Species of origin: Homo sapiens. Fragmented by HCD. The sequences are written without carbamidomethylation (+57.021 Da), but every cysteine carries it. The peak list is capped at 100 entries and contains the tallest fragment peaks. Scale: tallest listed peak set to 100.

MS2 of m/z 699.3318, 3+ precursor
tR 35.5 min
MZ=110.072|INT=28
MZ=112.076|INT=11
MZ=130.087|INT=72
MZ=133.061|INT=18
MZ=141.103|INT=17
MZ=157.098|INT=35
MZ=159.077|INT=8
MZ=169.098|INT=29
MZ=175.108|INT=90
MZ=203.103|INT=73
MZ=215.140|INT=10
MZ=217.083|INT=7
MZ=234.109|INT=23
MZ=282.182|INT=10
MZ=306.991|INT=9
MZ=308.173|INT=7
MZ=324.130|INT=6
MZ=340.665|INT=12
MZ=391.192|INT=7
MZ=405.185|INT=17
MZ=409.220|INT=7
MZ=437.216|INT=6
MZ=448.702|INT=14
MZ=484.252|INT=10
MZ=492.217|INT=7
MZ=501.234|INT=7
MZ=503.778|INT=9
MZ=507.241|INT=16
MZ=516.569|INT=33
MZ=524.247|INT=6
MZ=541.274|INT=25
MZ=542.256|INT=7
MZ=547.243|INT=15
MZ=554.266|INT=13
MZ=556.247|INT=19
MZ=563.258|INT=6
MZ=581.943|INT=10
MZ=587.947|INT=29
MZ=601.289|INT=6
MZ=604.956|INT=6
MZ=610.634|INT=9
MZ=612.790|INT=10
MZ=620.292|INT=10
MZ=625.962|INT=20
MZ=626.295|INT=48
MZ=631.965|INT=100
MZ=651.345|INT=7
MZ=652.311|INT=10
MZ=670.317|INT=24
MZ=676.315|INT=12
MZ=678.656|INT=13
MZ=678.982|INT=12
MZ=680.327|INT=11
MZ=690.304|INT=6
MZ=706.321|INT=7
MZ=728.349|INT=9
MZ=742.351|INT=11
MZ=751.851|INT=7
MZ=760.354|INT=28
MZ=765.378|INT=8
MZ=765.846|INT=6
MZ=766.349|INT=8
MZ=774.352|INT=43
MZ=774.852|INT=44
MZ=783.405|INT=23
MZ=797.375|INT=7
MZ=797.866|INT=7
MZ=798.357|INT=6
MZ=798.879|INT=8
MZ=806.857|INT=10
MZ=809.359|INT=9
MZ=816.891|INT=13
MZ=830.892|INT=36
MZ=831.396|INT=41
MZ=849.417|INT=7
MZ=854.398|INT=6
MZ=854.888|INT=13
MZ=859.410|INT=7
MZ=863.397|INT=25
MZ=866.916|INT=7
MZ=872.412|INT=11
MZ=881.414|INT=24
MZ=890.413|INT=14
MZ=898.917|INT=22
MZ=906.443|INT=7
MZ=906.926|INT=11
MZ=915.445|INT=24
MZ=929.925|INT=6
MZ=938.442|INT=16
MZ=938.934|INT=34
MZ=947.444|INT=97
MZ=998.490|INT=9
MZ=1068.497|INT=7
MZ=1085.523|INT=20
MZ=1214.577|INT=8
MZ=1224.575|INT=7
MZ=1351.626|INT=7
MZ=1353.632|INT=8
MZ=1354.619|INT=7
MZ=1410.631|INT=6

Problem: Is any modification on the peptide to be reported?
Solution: Yes; oxidation on M7.

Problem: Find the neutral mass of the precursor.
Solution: Multiplying (m/z − 1.00728) by 3 gives a neutral mass of 2094.974 Da.

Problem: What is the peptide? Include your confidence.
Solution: TTPALNM(+15.99)HESSQLEGHLTN
Confidence in the match: 99%

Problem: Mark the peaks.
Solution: 110.072 is immonium H, 133.061 is y1, 175.108 is a2, 203.103 is b2, 217.083 is y2-NH3, 234.109 is y2, 282.182 is internal-PAL, 308.173 is internal-GHL, 324.130 is internal-EGH, 409.220 is internal-GHLT, 437.216 is internal-LEGH, 484.252 is y4, 524.247 is y5-NH3, 541.274 is y5, 631.965 is y17+++, 652.311 is y6-H2O, 670.317 is y6, 676.315 is y12++, 783.405 is y7, 797.866 is b15-H2O++, 798.357 is b15-NH3++, 831.396 is y15-CH4SO++, 854.398 is y15-H2O++, 854.888 is y15-NH3++, 863.397 is y15++, 866.916 is y16-CH4SO++, 898.917 is y16++, 915.445 is y17-CH4SO++, 938.442 is y17-H2O++, 938.934 is y17-NH3++, 947.444 is y17++, 998.490 is y9, 1068.497 is y10-NH3, 1085.523 is y10, 1214.577 is y11, 1351.626 is y12